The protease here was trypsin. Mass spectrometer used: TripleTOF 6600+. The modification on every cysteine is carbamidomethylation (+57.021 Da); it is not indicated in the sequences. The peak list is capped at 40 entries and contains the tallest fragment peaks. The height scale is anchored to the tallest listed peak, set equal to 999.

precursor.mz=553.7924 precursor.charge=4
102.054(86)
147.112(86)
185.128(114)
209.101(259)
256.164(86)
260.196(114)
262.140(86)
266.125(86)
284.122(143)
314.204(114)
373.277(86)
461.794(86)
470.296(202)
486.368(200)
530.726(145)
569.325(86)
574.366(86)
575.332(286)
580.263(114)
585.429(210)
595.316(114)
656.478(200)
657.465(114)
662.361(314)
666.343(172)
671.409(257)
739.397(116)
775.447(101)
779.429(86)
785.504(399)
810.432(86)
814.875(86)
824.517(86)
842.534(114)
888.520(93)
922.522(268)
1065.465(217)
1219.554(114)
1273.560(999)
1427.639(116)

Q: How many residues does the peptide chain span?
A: The peptide is 20 residues long.

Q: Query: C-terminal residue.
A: It is lysine (K).

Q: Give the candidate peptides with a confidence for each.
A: AHGFDNFRDVNPGEAVIILK
Conf.: 0.99

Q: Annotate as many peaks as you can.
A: {"y1 +K": 147.112, "y2 +L": 260.196, "y3 +I": 373.277, "y4 +I": 486.368, "y5 +V": 585.429, "y6 +A": 656.478, "y7 +E": 785.504, "y8 +G": 842.534, "y9++ +P": 470.296, "b2 +AH": 209.101, "b3 +G": 266.125, "b9++": 530.726, "b10++ +V": 580.263, "b11 +N": 1273.560, "b13 +PG": 1427.639, "y8-H2O": 824.517, "PGE internal": 284.122, "E immonium": 102.054}

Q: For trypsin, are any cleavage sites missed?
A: No cut occurred after R8, so the count is 1.

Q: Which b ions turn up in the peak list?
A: b2, b3, b9, b10, b11 and b13.

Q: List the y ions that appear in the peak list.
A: y1, y2, y3, y4, y5, y6, y7, y8 and y9.

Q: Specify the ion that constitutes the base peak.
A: Assignment for m/z 1273.560: b11, i.e. the first 11 residues (AHGFDNFRDVN), charge 1+.